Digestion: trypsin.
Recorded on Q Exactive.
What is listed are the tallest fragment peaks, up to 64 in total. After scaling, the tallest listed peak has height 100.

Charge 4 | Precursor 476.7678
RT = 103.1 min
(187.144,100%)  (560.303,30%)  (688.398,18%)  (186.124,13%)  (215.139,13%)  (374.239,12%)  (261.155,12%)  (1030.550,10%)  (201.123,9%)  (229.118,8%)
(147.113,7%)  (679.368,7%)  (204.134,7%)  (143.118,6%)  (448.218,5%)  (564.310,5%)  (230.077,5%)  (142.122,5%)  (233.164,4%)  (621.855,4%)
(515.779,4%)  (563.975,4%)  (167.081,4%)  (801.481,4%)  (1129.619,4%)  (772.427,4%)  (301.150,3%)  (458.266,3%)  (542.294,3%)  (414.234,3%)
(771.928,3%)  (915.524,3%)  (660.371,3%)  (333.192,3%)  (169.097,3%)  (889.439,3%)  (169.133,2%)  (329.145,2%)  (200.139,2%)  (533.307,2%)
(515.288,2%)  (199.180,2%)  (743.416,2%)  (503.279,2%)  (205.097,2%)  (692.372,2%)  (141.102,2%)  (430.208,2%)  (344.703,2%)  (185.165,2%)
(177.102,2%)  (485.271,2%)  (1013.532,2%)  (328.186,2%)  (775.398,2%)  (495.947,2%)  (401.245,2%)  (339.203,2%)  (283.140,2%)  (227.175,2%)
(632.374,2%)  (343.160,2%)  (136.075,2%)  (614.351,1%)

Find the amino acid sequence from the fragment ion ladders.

Precursor record: m/z 476.7678 | charge 4+ | neutral mass 1903.042 Da.

y ions: C-terminus first, starting mass water plus a proton (19.018):
y1 147.113: +128.095 = K
y2 204.134: +57.021 = G
y3 261.155: +57.021 = G
y4 374.239: +113.084 = L/I
y5 503.279: +129.040 = E
y6 560.303: +57.024 = G
y7 688.398: +128.095 = K
y8 801.481: +113.083 = L/I
y9 915.524: +114.043 = N
y10 1030.550: +115.026 = D
y11 1129.619: +99.069 = V
Gap from the last y ion to MH+: 774.43 = a stretch of undetermined residues

Sequence with mass gaps: [774.43]VDNLKGELGGK. Mass does not tell L from I, so L stands for either.

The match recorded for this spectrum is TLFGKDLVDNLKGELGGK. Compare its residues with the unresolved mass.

774.43 Da is TLFGKDL, whose residues add up to 774.428.
Total: 1903.041 Da calculated, 1903.042 Da from the precursor.

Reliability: near certain
Interpreted peaks:
mz,ion
187.144,a2
560.303,y6
688.398,y7
186.124,y2-18
215.139,b2
374.239,y4
261.155,y3
1030.550,y10
201.123,int. DL-28
229.118,int. DL
147.113,y1
679.368,y13^2
204.134,y2
448.218,int. FGKD
564.310,y16^3 iso1
230.077,int. DN
621.855,y12^2
515.779,y10^2
563.975,y16^3
801.481,y8
1129.619,y11
772.427,y15^2 iso1
301.150,int. GKD
458.266,y9^2
542.294,y6-18
414.234,int. GKDL
771.928,y15^2
915.524,y9
333.192,int. FGK
329.145,int. VDN
743.416,y14^2
503.279,y5
205.097,int. FG
344.703,y7^2
177.102,int. FG-28
485.271,y5-18
1013.532,y10-17
328.186,int. DLV
495.947,y14^3
401.245,y8^2
343.160,int. DNL